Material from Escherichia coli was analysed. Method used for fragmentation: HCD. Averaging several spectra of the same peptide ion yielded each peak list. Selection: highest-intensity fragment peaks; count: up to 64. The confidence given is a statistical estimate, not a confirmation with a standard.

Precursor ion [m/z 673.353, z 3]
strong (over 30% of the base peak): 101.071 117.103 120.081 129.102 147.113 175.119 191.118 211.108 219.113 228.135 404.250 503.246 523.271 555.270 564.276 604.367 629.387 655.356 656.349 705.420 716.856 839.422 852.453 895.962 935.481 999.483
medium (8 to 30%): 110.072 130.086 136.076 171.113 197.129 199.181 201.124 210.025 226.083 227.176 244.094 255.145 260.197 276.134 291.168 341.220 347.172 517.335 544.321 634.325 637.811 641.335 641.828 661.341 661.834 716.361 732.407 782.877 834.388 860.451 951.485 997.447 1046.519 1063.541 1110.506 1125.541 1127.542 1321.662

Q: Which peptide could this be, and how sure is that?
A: {"VQIIDQPVKYTTEPDGSK": 0.99}

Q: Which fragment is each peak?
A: 101.071 = imm Q, 129.102 = y1-H2O, 130.086 = y1-NH3, 136.076 = imm Y, 147.113 = y1, 211.108 = b2-NH3, 228.135 = b2, 291.168 = y3, 341.220 = b3, 503.246 = y5, 661.341 = y12²⁺, 661.834 = y12²⁺ isotope, 716.361 = y13-H2O²⁺, 716.856 = y13-NH3²⁺, 782.877 = y14²⁺, 834.388 = y8, 839.422 = y15²⁺, 895.962 = y16²⁺, 951.485 = y17-NH3²⁺, 997.447 = y9, 1125.541 = y10, 1321.662 = y12

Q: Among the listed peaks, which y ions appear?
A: y1, y3, y5, y8, y9, y10, y12, y14, y15 and y16.

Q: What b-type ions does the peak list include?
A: b2 and b3.